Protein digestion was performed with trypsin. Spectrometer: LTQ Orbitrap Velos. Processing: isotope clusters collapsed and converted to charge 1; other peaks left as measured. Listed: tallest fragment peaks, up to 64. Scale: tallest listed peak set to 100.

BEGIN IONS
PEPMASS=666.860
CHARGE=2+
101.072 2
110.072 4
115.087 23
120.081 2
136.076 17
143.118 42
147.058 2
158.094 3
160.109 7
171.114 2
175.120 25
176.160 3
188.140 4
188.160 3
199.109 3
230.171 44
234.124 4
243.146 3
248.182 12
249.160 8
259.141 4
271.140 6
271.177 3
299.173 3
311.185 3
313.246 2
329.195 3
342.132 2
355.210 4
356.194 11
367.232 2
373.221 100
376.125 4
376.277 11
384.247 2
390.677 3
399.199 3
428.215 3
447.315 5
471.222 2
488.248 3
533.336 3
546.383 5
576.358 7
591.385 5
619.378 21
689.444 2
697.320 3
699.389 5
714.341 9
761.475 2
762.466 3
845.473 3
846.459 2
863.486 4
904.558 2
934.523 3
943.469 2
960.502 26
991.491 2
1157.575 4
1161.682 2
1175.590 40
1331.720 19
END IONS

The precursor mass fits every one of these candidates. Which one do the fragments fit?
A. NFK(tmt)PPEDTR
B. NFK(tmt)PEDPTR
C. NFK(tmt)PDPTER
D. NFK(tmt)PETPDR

Best fit: B
b and y ions that find a matching peak: 3 for A, 7 for B, 3 for C and 5 for D.

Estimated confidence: very likely
Peak assignments: 373.221 (y3), 230.171 (whole tag), 960.502 (b6), 175.120 (y1), 619.378 (b3), 356.194 (y3-NH3), 714.341 (y6), 591.385 (a3), 699.389 (internal K(tmt)PED), 234.124 (a2), 259.141 (y2-NH3), 355.210 (y3-H2O), 199.109 (internal PT), 845.473 (b5), 488.248 (y4), 158.094 (y1-NH3), 697.320 (y6-NH3), 120.081 (immonium F), 943.469 (b6-NH3), 342.132 (internal PED), 171.114 (internal PT-CO), 471.222 (y4-NH3)